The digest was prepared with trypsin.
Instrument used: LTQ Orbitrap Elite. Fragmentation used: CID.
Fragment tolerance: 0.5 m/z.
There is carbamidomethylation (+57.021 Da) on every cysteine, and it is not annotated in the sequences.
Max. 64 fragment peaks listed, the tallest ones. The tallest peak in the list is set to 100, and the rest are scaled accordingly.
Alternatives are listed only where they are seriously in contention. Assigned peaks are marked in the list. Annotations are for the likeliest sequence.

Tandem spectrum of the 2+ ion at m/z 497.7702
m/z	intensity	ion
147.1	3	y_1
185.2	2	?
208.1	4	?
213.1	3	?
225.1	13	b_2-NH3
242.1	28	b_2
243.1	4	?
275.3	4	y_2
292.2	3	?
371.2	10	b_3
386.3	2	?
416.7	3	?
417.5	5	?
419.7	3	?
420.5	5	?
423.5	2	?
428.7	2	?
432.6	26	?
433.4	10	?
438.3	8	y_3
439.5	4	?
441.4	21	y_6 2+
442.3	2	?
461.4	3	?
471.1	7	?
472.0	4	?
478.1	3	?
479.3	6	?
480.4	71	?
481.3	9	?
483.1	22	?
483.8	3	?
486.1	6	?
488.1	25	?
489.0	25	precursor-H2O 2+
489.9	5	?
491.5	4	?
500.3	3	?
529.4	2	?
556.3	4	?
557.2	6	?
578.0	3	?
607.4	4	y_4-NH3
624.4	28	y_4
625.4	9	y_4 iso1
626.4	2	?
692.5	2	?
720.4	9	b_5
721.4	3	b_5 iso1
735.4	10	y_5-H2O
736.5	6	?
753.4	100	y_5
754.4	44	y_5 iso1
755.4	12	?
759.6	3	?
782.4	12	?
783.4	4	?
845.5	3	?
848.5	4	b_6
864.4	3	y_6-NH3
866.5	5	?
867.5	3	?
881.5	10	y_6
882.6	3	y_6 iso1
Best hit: LQEWYKK
Match confidence: almost certain
Chemical formula: C48H71N11O12
Theoretical neutral mass: 993.5284 Da
Precursor mass error: -2.5 ppm
Bond coverage: 6 of 6
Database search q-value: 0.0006
Observed mass: 993.526 Da
Order not shown by the fragments: none